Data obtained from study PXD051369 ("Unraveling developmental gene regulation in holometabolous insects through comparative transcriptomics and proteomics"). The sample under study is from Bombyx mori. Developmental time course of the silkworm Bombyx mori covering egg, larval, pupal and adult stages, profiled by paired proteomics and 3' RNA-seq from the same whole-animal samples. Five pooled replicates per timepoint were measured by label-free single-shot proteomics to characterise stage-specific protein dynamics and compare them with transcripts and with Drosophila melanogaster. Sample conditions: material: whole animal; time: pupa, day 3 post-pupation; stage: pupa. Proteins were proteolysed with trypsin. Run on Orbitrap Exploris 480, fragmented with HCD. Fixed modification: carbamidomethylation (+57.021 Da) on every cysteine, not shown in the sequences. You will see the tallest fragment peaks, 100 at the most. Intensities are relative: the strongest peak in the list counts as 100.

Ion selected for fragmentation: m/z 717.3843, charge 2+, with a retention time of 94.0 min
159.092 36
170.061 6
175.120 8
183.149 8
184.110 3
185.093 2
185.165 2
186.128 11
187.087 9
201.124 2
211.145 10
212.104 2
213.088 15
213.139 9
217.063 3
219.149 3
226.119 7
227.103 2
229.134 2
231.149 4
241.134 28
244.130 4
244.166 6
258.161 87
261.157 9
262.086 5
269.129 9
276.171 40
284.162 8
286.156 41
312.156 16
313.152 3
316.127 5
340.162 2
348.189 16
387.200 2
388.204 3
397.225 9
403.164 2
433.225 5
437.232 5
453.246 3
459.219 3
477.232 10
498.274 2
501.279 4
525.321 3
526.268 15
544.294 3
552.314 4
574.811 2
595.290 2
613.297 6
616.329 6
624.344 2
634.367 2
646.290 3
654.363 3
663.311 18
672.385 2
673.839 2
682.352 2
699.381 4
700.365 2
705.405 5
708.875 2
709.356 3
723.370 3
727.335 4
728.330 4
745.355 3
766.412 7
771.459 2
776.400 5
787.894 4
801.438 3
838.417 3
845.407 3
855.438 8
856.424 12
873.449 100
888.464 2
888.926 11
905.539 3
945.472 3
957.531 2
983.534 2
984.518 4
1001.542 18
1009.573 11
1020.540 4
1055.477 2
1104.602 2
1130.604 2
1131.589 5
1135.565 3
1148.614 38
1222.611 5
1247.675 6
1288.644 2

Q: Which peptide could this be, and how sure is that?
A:
* WVFKPLWESNK 0.99

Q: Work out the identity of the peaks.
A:
mz,ion
873.449,y7
258.161,a2
286.156,b2
276.171,internal-FK
1148.614,y9
159.092,imm. W
663.311,y5
1001.542,y8
348.189,y3
526.268,internal-PLWE
856.424,y7-17
477.232,y4
211.145,internal-PL
261.157,y2
397.225,internal-PLW
855.438,y7-18
183.149,internal-PL-28
1247.675,y10
613.297,internal-PLWES
776.400,y6
433.225,b3
1131.589,y9-17
316.127,internal-WE
437.232,y7(2+)
244.130,y2-17
501.279,y8(2+)
984.518,y8-17
459.219,y4-18
544.294,b4-17
525.321,internal-KPLW
646.290,y5-17
624.344,y10(2+)
574.811,y9(2+)
983.534,y8-18
1130.604,y9-18
708.875,precursor-17(2+)
403.164,internal-WES
771.459,b6
957.531,b7

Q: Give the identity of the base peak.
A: The annotation at m/z 873.449 is y7, which stands for the last 7 residues (PLWESNK), charge 1+.